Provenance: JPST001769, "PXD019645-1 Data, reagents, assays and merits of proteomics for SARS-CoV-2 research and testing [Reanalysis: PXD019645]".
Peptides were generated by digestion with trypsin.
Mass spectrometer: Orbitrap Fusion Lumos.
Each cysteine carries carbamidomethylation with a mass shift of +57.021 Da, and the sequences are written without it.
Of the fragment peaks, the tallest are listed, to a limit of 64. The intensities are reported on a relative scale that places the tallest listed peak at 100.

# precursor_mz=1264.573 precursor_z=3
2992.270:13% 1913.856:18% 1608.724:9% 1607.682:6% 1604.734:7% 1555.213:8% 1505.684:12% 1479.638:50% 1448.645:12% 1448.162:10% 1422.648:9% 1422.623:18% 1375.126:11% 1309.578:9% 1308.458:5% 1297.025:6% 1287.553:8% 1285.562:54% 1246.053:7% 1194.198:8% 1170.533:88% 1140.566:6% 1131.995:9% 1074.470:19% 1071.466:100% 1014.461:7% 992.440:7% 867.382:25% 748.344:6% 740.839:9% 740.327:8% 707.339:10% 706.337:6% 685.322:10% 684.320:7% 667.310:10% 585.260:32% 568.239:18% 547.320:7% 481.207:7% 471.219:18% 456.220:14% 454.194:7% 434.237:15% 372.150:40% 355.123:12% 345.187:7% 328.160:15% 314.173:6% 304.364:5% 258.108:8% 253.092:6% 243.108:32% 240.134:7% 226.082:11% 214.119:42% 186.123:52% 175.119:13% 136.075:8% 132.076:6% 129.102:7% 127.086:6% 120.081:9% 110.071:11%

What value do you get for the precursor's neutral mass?
3790.697 Da, where the mass equals 3 times (m/z − 1.00728).

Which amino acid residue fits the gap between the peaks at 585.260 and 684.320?
A difference of 99.060 is observed; it matches valine (V), residue mass 99.068.

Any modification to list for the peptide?
No, nothing to report.

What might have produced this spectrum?
NVNQEVVDFEKLDDYASAFQGHDVGFCCLGTTR
Match confidence: very strong, 99%
Alternative assignments: n/a

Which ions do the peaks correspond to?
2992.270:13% [y(26)-NH3] 1913.856:18% [unknown] 1608.724:9% [unknown] 1607.682:6% [y(14)] 1604.734:7% [unknown] 1555.213:8% [unknown] 1505.684:12% [unknown] 1479.638:50% [y(13)] 1448.645:12% [unknown] 1448.162:10% [unknown] 1422.648:9% [unknown] 1422.623:18% [y(12)] 1375.126:11% [unknown] 1309.578:9% [y(23)²⁺] 1308.458:5% [unknown] 1297.025:6% [unknown] 1287.553:8% [unknown] 1285.562:54% [y(11)] 1246.053:7% [unknown] 1194.198:8% [unknown] 1170.533:88% [y(10)] 1140.566:6% [unknown] 1131.995:9% [unknown] 1074.470:19% [unknown] 1071.466:100% [y(9)] 1014.461:7% [y(8)] 992.440:7% [y(18)²⁺] 867.382:25% [y(7)] 748.344:6% [unknown] 740.839:9% [unknown] 740.327:8% [y(13)²⁺] 707.339:10% [y(6)] 706.337:6% [unknown] 685.322:10% [unknown] 684.320:7% [b(6)] 667.310:10% [b(6)-NH3] 585.260:32% [b(5)] 568.239:18% [b(5)-NH3] 547.320:7% [y(5)] 481.207:7% [unknown] 471.219:18% [internal VNQE] 456.220:14% [b(4)] 454.194:7% [unknown] 434.237:15% [y(4)] 372.150:40% [internal NQE] 355.123:12% [unknown] 345.187:7% [unknown] 328.160:15% [b(3)] 314.173:6% [unknown] 304.364:5% [unknown] 258.108:8% [internal QE] 253.092:6% [internal HD] 243.108:32% [internal NQ] 240.134:7% [unknown] 226.082:11% [unknown] 214.119:42% [b(2)] 186.123:52% [a(2)] 175.119:13% [y(1)] 136.075:8% [Y immonium] 132.076:6% [unknown] 129.102:7% [unknown] 127.086:6% [unknown] 120.081:9% [F immonium] 110.071:11% [H immonium]

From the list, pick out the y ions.
y1, y4, y5, y6, y7, y8, y9, y10, y11, y12, y13, y14, y18 and y23.

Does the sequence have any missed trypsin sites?
After K11; 1 in total.

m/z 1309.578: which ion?
The peak at m/z 1309.578 comes from y(23)²⁺, that is, the last 23 residues (KLDDYASAFQGHDVGFCCLGTTR), charge 2+.

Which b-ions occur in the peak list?
b2, b3, b4, b5 and b6.